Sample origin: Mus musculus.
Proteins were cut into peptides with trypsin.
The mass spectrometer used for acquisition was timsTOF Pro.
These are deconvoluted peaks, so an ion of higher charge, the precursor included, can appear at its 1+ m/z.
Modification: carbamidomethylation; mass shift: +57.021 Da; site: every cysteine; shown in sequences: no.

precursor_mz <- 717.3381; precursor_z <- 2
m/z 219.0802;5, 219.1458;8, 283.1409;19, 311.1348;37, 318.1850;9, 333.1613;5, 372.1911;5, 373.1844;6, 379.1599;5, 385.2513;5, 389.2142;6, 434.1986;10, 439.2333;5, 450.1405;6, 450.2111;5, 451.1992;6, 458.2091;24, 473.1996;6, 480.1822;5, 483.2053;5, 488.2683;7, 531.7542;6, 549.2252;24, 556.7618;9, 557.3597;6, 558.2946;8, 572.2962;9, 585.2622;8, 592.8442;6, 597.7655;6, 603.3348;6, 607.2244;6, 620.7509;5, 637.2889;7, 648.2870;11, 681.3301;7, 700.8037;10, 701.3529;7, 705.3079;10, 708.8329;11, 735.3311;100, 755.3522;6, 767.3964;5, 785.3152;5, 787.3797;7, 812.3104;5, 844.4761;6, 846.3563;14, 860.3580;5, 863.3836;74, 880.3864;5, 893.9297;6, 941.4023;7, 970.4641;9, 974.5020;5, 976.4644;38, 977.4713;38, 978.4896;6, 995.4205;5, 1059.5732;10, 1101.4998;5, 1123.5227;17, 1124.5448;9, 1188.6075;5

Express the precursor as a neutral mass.
Take the m/z, subtract 1.00728, multiply what remains by 2, and you get 1432.662 Da.

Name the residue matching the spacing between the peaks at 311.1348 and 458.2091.
The difference is 147.0743, which corresponds to phenylalanine (F), residue mass 147.0684.

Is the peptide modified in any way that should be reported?
None to report.

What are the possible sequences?
YFFLQSVDSDGR (0.99)

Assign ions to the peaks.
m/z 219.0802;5 [none], 219.1458;8 [none], 283.1409;19 [a2+], 311.1348;37 [b2+], 318.1850;9 [none], 333.1613;5 [none], 372.1911;5 [none], 373.1844;6 [none], 379.1599;5 [none], 385.2513;5 [none], 389.2142;6 [internal-FLQ], 434.1986;10 [y4+], 439.2333;5 [none], 450.1405;6 [none], 450.2111;5 [none], 451.1992;6 [none], 458.2091;24 [b3+], 473.1996;6 [none], 480.1822;5 [none], 483.2053;5 [none], 488.2683;7 [none], 531.7542;6 [none], 549.2252;24 [y5+], 556.7618;9 [none], 557.3597;6 [none], 558.2946;8 [none], 572.2962;9 [none], 585.2622;8 [none], 592.8442;6 [none], 597.7655;6 [none], 603.3348;6 [none], 607.2244;6 [none], 620.7509;5 [none], 637.2889;7 [none], 648.2870;11 [y6+], 681.3301;7 [b5-H2O+], 700.8037;10 [none], 701.3529;7 [none], 705.3079;10 [none], 708.8329;11 [parent-NH3++], 735.3311;100 [y7+], 755.3522;6 [none], 767.3964;5 [none], 785.3152;5 [none], 787.3797;7 [none], 812.3104;5 [none], 844.4761;6 [none], 846.3563;14 [y8-NH3+], 860.3580;5 [none], 863.3836;74 [y8+], 880.3864;5 [none], 893.9297;6 [none], 941.4023;7 [none], 970.4641;9 [none], 974.5020;5 [none], 976.4644;38 [y9+], 977.4713;38 [y9+ iso1], 978.4896;6 [none], 995.4205;5 [none], 1059.5732;10 [none], 1101.4998;5 [none], 1123.5227;17 [y10+], 1124.5448;9 [none], 1188.6075;5 [none]

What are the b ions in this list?
b2 and b3.

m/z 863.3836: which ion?
Identity of m/z 863.3836: y8+ - the last 8 residues (QSVDSDGR), charge 1+.